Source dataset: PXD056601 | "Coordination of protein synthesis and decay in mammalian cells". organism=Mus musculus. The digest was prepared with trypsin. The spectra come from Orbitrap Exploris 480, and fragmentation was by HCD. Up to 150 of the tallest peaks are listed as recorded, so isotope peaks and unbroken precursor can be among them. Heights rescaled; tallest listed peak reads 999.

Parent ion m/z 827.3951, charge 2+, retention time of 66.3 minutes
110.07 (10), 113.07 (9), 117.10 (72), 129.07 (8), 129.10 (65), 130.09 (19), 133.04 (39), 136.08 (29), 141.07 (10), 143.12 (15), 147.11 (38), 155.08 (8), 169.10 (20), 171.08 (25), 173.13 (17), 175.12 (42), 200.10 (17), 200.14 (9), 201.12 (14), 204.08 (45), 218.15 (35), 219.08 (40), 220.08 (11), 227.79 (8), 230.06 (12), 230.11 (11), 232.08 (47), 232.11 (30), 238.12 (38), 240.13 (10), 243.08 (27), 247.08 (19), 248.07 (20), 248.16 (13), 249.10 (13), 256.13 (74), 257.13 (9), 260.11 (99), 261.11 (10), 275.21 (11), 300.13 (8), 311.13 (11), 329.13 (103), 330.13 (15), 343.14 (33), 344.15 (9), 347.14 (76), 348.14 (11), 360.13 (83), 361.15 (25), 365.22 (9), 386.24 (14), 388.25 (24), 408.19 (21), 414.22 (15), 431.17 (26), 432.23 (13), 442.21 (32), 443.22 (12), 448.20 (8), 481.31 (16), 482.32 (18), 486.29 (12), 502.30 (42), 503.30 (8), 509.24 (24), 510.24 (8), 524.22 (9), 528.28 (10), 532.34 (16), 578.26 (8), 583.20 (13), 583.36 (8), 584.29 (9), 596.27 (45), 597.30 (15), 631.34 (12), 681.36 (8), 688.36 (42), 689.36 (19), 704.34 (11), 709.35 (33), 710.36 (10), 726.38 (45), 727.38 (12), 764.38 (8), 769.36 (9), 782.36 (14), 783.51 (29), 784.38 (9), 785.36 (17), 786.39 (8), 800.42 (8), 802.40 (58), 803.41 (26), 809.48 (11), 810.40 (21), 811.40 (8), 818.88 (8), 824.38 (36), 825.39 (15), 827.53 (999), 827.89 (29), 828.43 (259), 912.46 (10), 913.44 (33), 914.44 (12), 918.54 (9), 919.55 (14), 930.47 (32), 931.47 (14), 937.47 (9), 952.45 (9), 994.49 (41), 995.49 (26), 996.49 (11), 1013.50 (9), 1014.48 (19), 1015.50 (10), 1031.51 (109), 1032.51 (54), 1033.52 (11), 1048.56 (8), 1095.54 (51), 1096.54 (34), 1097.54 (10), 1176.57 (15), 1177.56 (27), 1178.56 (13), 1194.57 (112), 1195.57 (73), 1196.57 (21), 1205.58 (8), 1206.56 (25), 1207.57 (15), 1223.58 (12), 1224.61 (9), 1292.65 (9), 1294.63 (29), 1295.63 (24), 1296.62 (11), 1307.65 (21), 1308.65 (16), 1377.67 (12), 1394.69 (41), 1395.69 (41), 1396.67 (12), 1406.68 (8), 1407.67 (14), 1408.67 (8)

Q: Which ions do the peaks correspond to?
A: y1 (147.11), y2 (218.15), y4 (388.25), y5 (502.30), y6 (631.34), y7 (688.36), y8 (802.40), y9 (930.47), y10 (1031.51), y11 (1194.57), y12 (1307.65), y13 (1394.69), b2 (260.11), b3 (347.14), y1-H2O (129.10), y1-NH3 (130.09), y2-H2O (200.14), y2-NH3 (201.12), y9-H2O (912.46), y9-NH3 (913.44), y10-H2O (1013.50), y10-NH3 (1014.48), y11-H2O (1176.57), y11-NH3 (1177.56), y13-NH3 (1377.67), y14-NH3++ (769.36), b3-H2O (329.13), b4-H2O (442.21), a2 (232.11), internal C[Carbamidomethyl]S-H2O (230.06), internal TQ (230.11), internal C[Carbamidomethyl]S (248.07), internal QNG (300.13), internal C[Carbamidomethyl]SI-H2O (343.14), internal C[Carbamidomethyl]SI (361.15), internal C[Carbamidomethyl]SIY (524.22), C(cam) immonium (133.04), Y immonium (136.08), b2 isotope (261.11), b3-H2O isotope (330.13), internal C[Carbamidomethyl]SI-H2O isotope (344.15), b3 isotope (348.14), y5 isotope (503.30), y7 isotope (689.36), y8 isotope (803.41), y9-NH3 isotope (914.44), y9 isotope (931.47), y10 isotope (1032.51), y10 2nd isotope (1033.52), y11-NH3 isotope (1178.56), y11 isotope (1195.57), y11 2nd isotope (1196.57), y12 isotope (1308.65), y13 isotope (1395.69)

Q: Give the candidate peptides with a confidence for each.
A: VC[Carbamidomethyl]SIYTQNGENGLAK [99%]

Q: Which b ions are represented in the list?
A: b2 and b3.

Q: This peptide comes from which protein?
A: Ribosomal biogenesis protein LAS1L (Las1l, A2BE28), residues 487 to 501.